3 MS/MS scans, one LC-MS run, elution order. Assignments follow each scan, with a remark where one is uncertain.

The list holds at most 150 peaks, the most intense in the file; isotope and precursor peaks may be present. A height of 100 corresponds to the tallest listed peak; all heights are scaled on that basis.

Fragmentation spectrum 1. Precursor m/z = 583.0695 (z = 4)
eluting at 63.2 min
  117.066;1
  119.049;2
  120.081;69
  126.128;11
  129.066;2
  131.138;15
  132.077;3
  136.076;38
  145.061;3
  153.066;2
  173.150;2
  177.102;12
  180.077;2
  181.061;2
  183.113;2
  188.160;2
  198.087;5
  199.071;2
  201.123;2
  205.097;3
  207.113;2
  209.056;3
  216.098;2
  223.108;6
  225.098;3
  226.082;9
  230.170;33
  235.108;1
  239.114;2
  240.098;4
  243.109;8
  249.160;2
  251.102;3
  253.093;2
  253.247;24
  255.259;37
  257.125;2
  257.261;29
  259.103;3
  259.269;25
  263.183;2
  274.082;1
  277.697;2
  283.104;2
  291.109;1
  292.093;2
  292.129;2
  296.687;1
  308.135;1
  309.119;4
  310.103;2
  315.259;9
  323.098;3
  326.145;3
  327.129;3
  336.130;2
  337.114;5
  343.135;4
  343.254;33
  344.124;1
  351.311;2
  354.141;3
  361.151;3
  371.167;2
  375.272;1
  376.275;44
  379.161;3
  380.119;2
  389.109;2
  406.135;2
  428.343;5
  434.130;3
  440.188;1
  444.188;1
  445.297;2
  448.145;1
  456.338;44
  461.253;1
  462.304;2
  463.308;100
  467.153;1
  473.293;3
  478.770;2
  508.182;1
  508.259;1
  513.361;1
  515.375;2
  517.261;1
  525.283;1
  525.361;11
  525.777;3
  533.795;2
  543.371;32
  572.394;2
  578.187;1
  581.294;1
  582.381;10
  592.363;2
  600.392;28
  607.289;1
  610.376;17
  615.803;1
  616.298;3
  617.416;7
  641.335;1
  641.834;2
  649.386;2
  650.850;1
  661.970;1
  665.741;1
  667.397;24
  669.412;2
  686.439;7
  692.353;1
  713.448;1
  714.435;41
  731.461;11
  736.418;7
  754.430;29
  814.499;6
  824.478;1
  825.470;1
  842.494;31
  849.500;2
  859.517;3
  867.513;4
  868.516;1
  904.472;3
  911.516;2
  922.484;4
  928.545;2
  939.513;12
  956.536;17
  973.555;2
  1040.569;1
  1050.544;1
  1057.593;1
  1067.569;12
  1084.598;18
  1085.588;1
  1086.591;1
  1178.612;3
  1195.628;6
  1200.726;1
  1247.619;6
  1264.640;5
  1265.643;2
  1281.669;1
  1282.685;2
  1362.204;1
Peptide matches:
1) (tmt)-LLSGNQNQQSYLSGFSK(tmt) (99%)
PTMs: a TMT 6/10/11-plex tag on the N-terminus and a TMT 6/10/11-plex tag on K17
Error: +0.4 ppm
Explained peaks: 117.066 internal SG-CO; 120.081 immonium F; 126.128 reporter ion; 131.138 reporter ion; 136.076 immonium Y; 145.061 internal SG; 177.102 internal GF-CO; 183.113 internal LS-H2O; 198.087 internal QS-H2O; 201.123 internal LS; 205.097 internal GF; 207.113 internal FS-CO; 216.098 internal QS; 223.108 internal SY-CO; 230.170 intact tag; 235.108 internal FS; 243.109 internal NQ; 251.102 internal SY; 257.125 internal QQ; 259.103 internal SGN; 292.129 internal SGF; 296.687 y3-H2O^2+; 315.259 a1; 343.254 b1; 361.151 internal QSY-H2O; 371.167 internal QNQ; 376.275 y1; 379.161 internal QSY; 428.343 a2; 445.297 y2-H2O; 456.338 b2; 463.308 y2; 515.375 a3; 525.361 b3-H2O; 543.371 b3; 572.394 a4; 592.363 y3-H2O; 600.392 b4; 610.376 y3; 649.386 y4-H2O; 667.397 y4; 686.439 a5; 714.435 b5; 736.418 y5-H2O; 754.430 y5; 814.499 a6; 824.478 b6-H2O; 825.470 b6-NH3; 842.494 b6; 849.500 y6-H2O; 867.513 y6; 868.516 y6 13C; 928.545 a7; 939.513 b7-NH3; 956.536 b7; 1067.569 b8-NH3; 1084.598 b8; 1195.628 b9-NH3; 1281.669 b10-H2O

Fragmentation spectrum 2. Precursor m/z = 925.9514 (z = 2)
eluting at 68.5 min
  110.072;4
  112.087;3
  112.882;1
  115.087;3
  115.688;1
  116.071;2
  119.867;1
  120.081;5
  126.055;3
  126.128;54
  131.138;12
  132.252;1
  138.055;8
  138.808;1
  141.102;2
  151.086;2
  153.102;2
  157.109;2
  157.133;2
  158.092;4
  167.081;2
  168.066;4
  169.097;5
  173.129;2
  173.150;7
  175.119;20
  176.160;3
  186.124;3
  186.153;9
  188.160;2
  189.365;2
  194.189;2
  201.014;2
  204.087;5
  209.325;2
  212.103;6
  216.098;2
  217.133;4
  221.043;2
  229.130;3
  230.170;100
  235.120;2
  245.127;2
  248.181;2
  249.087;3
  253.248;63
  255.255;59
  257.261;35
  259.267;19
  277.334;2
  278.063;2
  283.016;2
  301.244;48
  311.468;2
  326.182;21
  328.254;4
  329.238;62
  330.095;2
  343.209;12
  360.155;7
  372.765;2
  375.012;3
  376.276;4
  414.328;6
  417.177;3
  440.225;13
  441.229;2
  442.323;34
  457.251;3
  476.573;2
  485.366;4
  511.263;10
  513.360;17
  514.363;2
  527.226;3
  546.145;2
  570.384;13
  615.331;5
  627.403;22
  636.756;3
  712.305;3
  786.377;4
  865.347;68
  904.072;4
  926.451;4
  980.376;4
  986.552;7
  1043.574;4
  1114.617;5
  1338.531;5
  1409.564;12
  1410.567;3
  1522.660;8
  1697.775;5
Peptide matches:
1) [+229.1629]-VLAGGPFDGAC[+45.9877]MNPAR (90%)
Explained peaks: 112.087 immonium R-NH3; 120.081 immonium F; 126.128 reporter ion; 131.138 reporter ion; 141.102 internal PA-CO; 157.109 y1-H2O; 158.092 y1-NH3; 169.097 internal PA; 175.119 y1; 212.103 internal NP; 217.133 internal PF-CO; 221.043 internal AC[+45.9877]; 229.130 y2-NH3; 230.170 intact tag; 245.127 internal PF; 278.063 internal GAC[+45.9877]; 301.244 a1; 326.182 y3-NH3; 329.238 b1; 343.209 y3; 360.155 internal PFD; 414.328 a2; 417.177 internal GPFD; 440.225 y4-NH3; 441.229 y4-NH3 13C; 442.323 b2; 457.251 y4; 485.366 a3; 513.360 b3; 514.363 b3 13C; 570.384 b4; 627.403 b5; 865.347 y8; 980.376 y9; 986.552 b8; 1043.574 b9; 1114.617 b10; 1338.531 y13; 1409.564 y14; 1410.567 y14 13C; 1522.660 y15

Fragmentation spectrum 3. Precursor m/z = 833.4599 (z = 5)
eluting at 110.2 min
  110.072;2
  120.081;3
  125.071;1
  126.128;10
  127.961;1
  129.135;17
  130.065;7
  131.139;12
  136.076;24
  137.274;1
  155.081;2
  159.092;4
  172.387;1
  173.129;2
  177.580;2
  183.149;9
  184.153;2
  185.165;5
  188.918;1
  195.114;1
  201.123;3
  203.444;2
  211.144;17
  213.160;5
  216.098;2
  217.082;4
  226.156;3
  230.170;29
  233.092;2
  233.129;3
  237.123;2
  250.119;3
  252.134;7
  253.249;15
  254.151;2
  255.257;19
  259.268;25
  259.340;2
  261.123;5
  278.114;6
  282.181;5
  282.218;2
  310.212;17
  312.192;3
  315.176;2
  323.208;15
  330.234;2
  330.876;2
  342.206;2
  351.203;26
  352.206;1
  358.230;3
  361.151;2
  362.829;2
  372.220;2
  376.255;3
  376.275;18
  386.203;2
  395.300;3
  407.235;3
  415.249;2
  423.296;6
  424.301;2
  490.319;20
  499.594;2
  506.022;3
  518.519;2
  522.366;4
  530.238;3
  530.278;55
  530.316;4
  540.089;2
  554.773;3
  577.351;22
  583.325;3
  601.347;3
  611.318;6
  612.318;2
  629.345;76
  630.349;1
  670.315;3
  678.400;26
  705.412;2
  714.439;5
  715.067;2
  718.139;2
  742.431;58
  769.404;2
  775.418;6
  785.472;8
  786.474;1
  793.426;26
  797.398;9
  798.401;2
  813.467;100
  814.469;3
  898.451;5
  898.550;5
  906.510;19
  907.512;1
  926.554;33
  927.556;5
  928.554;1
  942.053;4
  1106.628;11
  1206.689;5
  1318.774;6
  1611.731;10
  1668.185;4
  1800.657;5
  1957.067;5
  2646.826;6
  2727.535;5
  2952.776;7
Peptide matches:
1) (tmt)-QGDVIAIPPGVPYWTYNYGNTPLVIVSLLDTSNK(tmt) (40%)
2) none of these (60%)
Explained peaks: 126.128 reporter ion; 129.135 reporter ion; 131.139 reporter ion; 136.076 immonium Y; 155.081 internal PG; 159.092 immonium W; 173.129 internal SL-CO; 183.149 internal IP-CO; 184.153 internal IP-CO 13C; 185.165 internal VI-CO; 195.114 internal PP; 201.123 internal SL; 211.144 internal IP; 213.160 internal VI; 216.098 internal NT; 217.082 internal DT; 230.170 intact tag; 233.129 internal PY-CO; 250.119 internal YN-CO; 252.134 internal PPG; 254.151 internal PGV; 261.123 internal PY; 278.114 internal YN; 282.181 internal AIP; 310.212 internal PLV; 312.192 internal TPL; 330.234 a1; 342.206 internal LLD; 351.203 internal PPGV; 352.206 internal PPGV 13C; 358.230 b1; 376.275 y1; 415.249 b2; 423.296 internal PLVI; 424.301 internal PLVI 13C; 490.319 y2; 522.366 internal PLVIV; 530.278 b3; 577.351 y3; 611.318 internal PPGVPY; 612.318 internal PPGVPY 13C; 629.345 b4; 630.349 b4 13C; 678.400 y4; 714.439 a5; 742.431 b5; 775.418 y5-H2O; 785.472 a6; 786.474 a6 13C; 793.426 y5; 813.467 b6; 814.469 b6 13C; 906.510 y6; 907.512 y6 13C; 926.554 b7; 927.556 b7 13C; 928.554 b7 13C2; 1106.628 y8; 1318.774 y10

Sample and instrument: The sample was sourced from Lathyrus oleraceus subsp. oleraceus. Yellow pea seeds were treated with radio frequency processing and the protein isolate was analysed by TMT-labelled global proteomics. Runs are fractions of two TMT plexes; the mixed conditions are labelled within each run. Recorded for this sample: material: seed protein isolate. Proteins were proteolysed with trypsin. MS/MS acquired on Q Exactive.